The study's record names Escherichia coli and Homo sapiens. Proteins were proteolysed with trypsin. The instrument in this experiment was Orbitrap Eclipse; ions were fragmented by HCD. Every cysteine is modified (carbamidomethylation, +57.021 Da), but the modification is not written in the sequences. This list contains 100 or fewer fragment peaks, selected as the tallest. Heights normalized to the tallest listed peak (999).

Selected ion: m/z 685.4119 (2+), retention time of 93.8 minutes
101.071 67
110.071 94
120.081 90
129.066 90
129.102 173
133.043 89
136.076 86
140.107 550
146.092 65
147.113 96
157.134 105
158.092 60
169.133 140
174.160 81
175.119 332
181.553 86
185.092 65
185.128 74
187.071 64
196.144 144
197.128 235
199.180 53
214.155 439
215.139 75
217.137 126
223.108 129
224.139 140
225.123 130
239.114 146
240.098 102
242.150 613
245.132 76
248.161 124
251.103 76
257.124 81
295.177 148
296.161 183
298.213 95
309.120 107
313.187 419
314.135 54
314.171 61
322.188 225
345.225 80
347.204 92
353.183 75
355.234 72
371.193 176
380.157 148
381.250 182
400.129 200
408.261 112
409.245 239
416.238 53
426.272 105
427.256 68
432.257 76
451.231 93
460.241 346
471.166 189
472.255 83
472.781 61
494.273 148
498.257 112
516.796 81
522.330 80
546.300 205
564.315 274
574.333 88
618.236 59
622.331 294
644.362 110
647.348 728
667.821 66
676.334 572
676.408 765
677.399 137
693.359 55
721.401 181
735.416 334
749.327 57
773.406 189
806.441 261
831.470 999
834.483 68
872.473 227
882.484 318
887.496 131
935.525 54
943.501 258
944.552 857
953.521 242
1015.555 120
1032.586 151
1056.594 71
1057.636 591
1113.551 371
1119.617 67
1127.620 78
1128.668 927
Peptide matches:
1. QLALLK(+56.03)TNSAVR 0.90
Mods: propionylation on K6; Chemical formula: C60H108N18O18; Theoretical neutral mass: 1368.8089 Da; Mass error: +0.3 ppm; Matched intensity: 45%; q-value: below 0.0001; Protein: Eukaryotic translation initiation factor 3 subunit I (EIF3I, Q13347); Species: Homo sapiens; Observed mass: 1368.809 Da
Peak annotations:
- y1, 175.119
- y3, 345.225
- y4, 432.257
- y5, 546.300
- y6, 647.348
- y7, 831.470
- y7++, 416.238
- y8, 944.552
- y8++, 472.781
- y9, 1057.636
- y10, 1128.668
- b2, 242.150
- b3, 313.187
- b4, 426.272
- y1-NH3, 158.092
- b2-H2O, 224.139
- b2-NH3, 225.123
- b3-H2O, 295.177
- b3-NH3, 296.161
- b4-H2O, 408.261
- b4-NH3, 409.245
- b5-NH3, 522.330
- a1, 101.071
- a2, 214.155
- precursor-H2O++, 676.408
- internal LA-CO, 157.134
- internal LA, 185.128
- internal LK(+56.03), 298.213